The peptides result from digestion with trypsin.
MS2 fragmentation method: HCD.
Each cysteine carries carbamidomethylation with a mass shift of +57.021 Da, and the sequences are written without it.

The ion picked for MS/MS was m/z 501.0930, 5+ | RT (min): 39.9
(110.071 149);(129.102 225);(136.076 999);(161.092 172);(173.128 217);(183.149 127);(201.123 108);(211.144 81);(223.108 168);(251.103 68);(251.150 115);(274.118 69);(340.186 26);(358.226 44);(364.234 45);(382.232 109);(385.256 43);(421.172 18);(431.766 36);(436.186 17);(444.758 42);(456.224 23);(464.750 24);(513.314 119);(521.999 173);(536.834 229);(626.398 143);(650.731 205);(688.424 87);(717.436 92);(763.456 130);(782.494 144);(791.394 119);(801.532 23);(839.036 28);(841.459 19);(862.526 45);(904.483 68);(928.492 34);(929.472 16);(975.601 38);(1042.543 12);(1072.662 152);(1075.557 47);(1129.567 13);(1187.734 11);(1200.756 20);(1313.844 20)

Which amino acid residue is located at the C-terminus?
Arginine (R)

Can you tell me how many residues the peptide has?
The peptide is 21 residues long.

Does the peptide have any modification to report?
No modifications to list.

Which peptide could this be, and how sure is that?
YSTSLSWIHLLKPLVHLQLPR, high

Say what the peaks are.
110.07 imm(H)
136.08 imm(Y)
173.13 SL-CO internal
183.15 PL-CO internal
201.12 SL internal
211.14 PL internal
223.11 a2
251.10 b2
251.15 IH internal
274.12 SW internal
358.23 y9^3+
364.23 IHL internal
382.23 y6^2+
385.26 y3
421.17 b4-H2O
431.77 y7^2+
513.31 y4
522.00 y13^3+
536.83 y9^2+
626.40 y5
650.73 y16^3+
688.42 y17^3+
717.44 y18^3+
763.46 y6
782.49 y13^2+
839.04 y14^2+
862.53 y7
975.60 y8
1072.66 y9
1200.76 y10
1313.84 y11

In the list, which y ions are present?
y3, y4, y5, y6, y7, y8, y9, y10, y11, y13, y14, y16, y17 and y18.

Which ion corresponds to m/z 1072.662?
For m/z 1072.662, the assignment is y9: the last 9 residues (PLVHLQLPR), charge 1+.

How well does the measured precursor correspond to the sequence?
We calculate m/z 501.0936, so the error is -1.3 ppm.

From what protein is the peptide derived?
TBC1 domain family member 23 (TBC1D23, Q9NUY8), residues 122 to 142.